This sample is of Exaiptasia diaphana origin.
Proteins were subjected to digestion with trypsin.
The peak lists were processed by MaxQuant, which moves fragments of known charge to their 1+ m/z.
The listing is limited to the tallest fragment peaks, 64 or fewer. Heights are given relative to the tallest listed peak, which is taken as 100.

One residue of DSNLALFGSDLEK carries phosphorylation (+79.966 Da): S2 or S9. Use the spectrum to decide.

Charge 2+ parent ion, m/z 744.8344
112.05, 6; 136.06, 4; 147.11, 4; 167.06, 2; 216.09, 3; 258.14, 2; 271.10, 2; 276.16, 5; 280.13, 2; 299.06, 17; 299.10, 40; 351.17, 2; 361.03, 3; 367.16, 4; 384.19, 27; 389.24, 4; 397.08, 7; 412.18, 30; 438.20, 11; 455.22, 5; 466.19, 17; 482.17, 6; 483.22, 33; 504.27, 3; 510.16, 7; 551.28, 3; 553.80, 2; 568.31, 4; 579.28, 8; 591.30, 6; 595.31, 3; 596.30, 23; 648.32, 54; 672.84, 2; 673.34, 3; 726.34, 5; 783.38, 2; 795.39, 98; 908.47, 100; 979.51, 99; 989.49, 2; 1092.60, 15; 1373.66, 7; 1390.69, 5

S2 bears the modification, and the peptide is DS[Phospho]NLALFGSDLEK. S2 fits y(7) at 795.39, y(8) at 908.47 and y(9) at 979.51; the alternative, S9, fails to.

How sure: high
Assigned peaks: 908.47 is y(8), 979.51 is y(9), 795.39 is y(7), 648.32 is y(6), 299.10 is b(3)-H3PO4, 483.22 is b(5)-H3PO4, 412.18 is b(4)-H3PO4, 596.30 is b(6)-H3PO4, 1092.60 is y(10), 510.16 is b(4), 397.08 is b(3), 591.30 is y(5), 482.17 is a(4), 276.16 is y(2), 389.24 is y(3), 147.11 is y(1), 504.27 is y(4), 595.31 is y(11)-NH3²⁺, 258.14 is y(2)-H2O